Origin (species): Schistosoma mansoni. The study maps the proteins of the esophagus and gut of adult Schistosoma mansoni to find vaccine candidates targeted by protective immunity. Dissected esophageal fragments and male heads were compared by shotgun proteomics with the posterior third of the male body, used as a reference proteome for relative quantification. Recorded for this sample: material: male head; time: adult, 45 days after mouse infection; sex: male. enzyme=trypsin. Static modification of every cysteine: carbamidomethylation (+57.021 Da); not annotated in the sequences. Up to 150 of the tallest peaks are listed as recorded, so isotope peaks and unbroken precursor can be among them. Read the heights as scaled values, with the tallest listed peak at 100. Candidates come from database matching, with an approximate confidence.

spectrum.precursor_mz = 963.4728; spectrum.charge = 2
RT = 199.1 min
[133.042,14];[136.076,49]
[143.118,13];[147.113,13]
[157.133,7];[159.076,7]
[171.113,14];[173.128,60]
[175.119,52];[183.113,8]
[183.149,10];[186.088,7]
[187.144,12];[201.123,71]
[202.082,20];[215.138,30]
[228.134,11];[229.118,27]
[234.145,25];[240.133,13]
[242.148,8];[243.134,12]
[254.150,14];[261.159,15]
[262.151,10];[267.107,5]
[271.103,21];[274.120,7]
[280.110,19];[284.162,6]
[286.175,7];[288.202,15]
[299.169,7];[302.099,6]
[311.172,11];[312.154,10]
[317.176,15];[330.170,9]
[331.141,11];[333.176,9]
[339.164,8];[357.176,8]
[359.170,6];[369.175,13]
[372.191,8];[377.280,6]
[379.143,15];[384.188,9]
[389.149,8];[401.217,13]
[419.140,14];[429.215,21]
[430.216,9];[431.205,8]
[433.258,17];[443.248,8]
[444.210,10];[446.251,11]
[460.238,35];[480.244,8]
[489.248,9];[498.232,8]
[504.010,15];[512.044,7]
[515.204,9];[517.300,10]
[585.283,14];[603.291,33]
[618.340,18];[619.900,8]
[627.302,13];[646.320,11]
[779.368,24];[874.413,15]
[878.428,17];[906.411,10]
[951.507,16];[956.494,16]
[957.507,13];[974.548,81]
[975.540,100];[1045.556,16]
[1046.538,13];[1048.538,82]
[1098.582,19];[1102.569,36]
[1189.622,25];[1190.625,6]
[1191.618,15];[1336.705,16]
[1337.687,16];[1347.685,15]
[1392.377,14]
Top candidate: SLVECFAAPFWTALADK - 99%
PTMs: only the fixed ones; Elemental formula: C90H132N20O25S; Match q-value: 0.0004; Observed mass: 1924.931 Da; Stretches of unproven order: S1-L2, V3-C5, F6-A8, F10-W11, A13-L14, A15-D16
Assigned peaks: 1048.538 is y9; 201.123 is b2; 173.128 is a2; 1102.569 is y10-NH3; 603.291 is internal-PFWTA; 618.340 is y6; 951.507 is y8; 1337.687 is y12; 379.143 is internal-CFA; 133.042 is immonium C(cam); 240.133 is internal-AAP; 147.113 is y1; 517.300 is y5; 333.176 is y3; 183.113 is b2-H2O; 431.205 is internal-PFW; 389.149 is internal-VEC; 286.175 is internal-TAL; 359.170 is internal-WTA